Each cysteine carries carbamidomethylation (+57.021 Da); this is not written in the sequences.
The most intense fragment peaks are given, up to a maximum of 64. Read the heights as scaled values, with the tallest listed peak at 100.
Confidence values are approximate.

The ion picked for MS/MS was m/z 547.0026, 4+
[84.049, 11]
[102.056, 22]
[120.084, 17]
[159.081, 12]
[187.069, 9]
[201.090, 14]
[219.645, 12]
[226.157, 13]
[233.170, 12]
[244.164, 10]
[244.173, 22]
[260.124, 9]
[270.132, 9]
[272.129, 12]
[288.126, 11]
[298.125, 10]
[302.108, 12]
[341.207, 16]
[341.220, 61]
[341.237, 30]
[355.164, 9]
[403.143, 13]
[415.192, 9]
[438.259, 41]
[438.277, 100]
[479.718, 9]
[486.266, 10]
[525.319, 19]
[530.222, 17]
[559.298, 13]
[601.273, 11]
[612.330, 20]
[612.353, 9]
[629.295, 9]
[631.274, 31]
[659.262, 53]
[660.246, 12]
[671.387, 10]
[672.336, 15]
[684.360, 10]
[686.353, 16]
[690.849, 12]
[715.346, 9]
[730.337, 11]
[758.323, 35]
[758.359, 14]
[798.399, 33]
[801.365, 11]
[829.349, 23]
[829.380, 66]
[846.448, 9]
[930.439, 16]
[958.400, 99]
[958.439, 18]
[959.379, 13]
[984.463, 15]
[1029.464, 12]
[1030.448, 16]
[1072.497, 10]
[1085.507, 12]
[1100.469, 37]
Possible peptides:
- (+42.01)-SDEREVAEAATGEDASSPPPK, probability 0.99
Mods: acetylation on the N-terminus
Share of listed intensity explained: 54%
Bond coverage: 13 of 20
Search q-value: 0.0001
Protein match: Synaptic vesicle membrane protein VAT-1 homolog (VAT1, Q99536)
Position in protein: 2-22
Neutral mass: 2183.981 Da
Order not fixed by the main ion series: S1-R4, G12-E13, D14-A15, P20-K21
Fragment ions: 438.28: y4; 958.40: b8; 829.38: b7; 341.22: y3; 659.26: b5; 1100.47: b10; 758.32: b6; 798.40: y8; 102.06: a1; 612.33: y6; 530.22: b4; 984.46: y10; 403.14: TGED internal; 1085.51: y11; 1029.46: b9; 601.27: b11^2; 730.34: a6; 244.16: y2; 1072.50: a10; 479.72: b8^2; 187.07: GE internal; 415.19: b7^2

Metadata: Taxon: Homo sapiens. Protease used: trypsin. The instrument used was TripleTOF 5600.